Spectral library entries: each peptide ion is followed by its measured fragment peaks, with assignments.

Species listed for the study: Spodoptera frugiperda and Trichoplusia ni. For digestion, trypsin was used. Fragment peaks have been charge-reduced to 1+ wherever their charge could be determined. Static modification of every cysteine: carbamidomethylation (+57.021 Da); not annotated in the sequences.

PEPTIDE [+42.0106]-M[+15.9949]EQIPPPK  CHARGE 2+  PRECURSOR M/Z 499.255
120.081 2
126.055 2
129.066 2
129.102 12 (y1-H2O)
147.076 1
147.113 7 (y1)
148.043 2
157.134 4
162.058 5 (a1)
173.093 1
175.119 2
185.128 4
190.054 53 (b1)
195.113 5 (int(PP))
212.103 2
226.156 2 (y2-H2O)
230.115 6 (int(EQ-CO))
240.098 9 (int(EQ-H2O))
240.135 9
244.165 15 (y2)
255.096 2 (b2-CH4SO)
258.109 12 (int(EQ))
259.293 1
309.573 1
310.176 1
319.096 4 (b2)
325.187 4
325.226 2
336.123 4
341.219 40 (y3)
343.194 1
352.022 1
353.222 2
371.193 2 (int(EQI))
383.158 5 (b3-CH4SO)
420.262 1 (y4-H2O)
438.271 100 (y4)
447.152 10 (b3)
458.251 1
467.260 9
489.285 1
490.252 2 (p-H2O 2+)
496.240 5 (b4-CH4SO)
551.355 6 (y5)
560.239 6 (b4)
585.335 25
603.316 2
679.406 2
739.345 2
740.350 2
767.363 7
790.452 2 (y7-H2O)
808.454 21 (y7)
809.472 7
814.445 7
841.402 2
885.489 2
951.293 1
Match confidence: very strong, 99%

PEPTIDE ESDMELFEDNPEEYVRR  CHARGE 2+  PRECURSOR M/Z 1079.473
175.119 4 (y1)
178.211 1
261.090 1 (int(ME))
314.098 1 (b3-H2O)
332.108 3 (b3)
369.140 2
387.152 1
445.139 2 (b4-H2O)
574.183 2 (b5-H2O)
576.325 1 (y4-NH3)
592.188 3 (b5)
593.355 1 (y4)
687.263 1 (b6-H2O)
705.275 1 (b6)
722.398 2 (y5)
775.381 1 (y12-NH3 2+)
906.441 2
931.454 3 (y7-NH3)
948.486 3 (y7)
1014.948 2 (y16 2+)
1015.442 3 (y16 2+ isotope)
1015.964 1
1045.506 6 (y8-NH3)
1062.532 29 (y8)
1071.946 1
1096.417 1 (b9)
1160.534 2 (y9-NH3)
1177.556 5 (y9)
1289.567 3 (y10-NH3)
1290.588 1
1436.628 3 (y11-NH3)
1437.663 2
1453.659 2
1453.675 2 (y11)
1549.719 3 (y12-NH3)
1566.758 6 (y12)
1826.844 21 (y14)
1984.834 1
2139.929 25
2157.941 100 (p)
Match confidence: very strong, 99%

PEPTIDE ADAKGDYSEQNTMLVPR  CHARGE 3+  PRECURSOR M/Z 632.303
129.103 22
136.076 15 (imm(Y))
138.055 6
175.119 19 (y1)
187.071 13 (b2)
198.087 5 (int(NT-H2O))
199.072 5 (int(SE-H2O))
200.140 4 (int(AK))
216.098 9 (int(NT))
217.081 5 (int(SE))
217.137 12 (int(ML-CO))
219.079 9
240.098 4 (b3-H2O)
245.132 5 (int(ML))
255.145 20 (y2-NH3)
258.108 6 (b3)
272.172 78 (y2)
327.131 5
365.149 4
371.239 36 (y3)
484.325 100 (y4)
502.222 4
551.241 4
558.250 14 (b6)
615.367 93 (y5)
622.282 6
679.378 4
680.388 9
693.319 5 (a7)
708.366 10
716.415 58 (y6)
720.353 9
721.314 25 (b7)
722.328 5
751.332 4
790.334 24 (b8-H2O)
808.351 26 (b8)
809.340 9
812.447 19 (y7-H2O)
813.435 28 (y7-NH3)
828.395 5
830.454 74 (y7)
880.396 4
883.417 12
922.492 13
924.479 4
937.384 37 (b9)
940.503 12 (y8-H2O)
941.489 18 (y8-NH3)
958.511 14 (y8)
978.518 4
980.508 4
1018.459 8
1044.509 12
1046.479 19
1047.457 4 (b10-H2O)
1062.475 5
1065.459 20 (b10)
1066.482 5
1067.516 4
1131.538 14
1179.505 4 (b11)
1280.541 15 (b12)
1453.660 7
Match confidence: very strong, 99%